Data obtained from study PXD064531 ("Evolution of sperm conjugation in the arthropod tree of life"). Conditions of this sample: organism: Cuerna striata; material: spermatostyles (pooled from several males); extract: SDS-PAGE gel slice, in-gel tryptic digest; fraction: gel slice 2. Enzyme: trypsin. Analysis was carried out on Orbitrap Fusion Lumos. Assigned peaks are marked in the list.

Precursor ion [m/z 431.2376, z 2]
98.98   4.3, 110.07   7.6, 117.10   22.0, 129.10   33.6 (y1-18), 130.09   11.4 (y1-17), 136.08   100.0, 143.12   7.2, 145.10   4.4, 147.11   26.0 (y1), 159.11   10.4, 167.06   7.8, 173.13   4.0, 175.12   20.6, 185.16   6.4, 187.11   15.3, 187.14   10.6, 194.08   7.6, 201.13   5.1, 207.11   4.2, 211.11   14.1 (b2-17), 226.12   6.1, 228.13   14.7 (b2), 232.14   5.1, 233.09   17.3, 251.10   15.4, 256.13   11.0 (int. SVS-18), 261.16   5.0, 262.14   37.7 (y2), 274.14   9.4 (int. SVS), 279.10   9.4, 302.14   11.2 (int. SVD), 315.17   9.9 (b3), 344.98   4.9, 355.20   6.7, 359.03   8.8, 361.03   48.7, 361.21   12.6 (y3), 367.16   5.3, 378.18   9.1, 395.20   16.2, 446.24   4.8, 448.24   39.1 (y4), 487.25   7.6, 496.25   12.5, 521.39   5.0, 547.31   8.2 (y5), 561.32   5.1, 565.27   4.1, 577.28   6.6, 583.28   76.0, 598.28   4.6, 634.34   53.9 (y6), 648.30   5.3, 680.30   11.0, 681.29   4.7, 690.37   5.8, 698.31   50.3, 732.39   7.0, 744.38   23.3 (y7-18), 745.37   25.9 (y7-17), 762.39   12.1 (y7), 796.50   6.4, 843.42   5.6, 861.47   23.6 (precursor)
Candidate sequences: {"VQSVSVDK": 0.99}
Mods: none
Elemental formula: C36H64N10O14
Precursor error: +0.3 ppm
Backbone bonds with an ion: 7 of 7
Neutral mass: 860.461 Da